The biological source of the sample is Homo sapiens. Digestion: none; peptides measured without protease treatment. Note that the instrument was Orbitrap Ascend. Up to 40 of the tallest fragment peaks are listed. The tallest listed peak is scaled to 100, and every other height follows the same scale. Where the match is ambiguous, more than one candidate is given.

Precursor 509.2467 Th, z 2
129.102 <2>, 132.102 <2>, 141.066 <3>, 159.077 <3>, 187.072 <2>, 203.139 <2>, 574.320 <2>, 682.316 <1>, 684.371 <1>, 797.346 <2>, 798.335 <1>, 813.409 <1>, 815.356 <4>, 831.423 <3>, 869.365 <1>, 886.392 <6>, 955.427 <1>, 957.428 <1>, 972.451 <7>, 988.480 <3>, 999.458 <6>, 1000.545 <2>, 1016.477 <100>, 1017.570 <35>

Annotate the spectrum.
132.102  y1
203.139  y2
574.320  y5
831.423  y7
187.072  b2
815.356  b7
886.392  b8
684.371  y6-H2O
813.409  y7-H2O
797.346  b7-H2O
798.335  b7-NH3
869.365  b8-NH3
159.077  a2

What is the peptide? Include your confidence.
#1 GEEQNKEAL - near certain, 99%

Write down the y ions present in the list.
y1, y2, y5 and y7.

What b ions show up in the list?
b2, b7 and b8.

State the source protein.
14-3-3 protein epsilon (YWHAE, P62258), residues 239 to 247.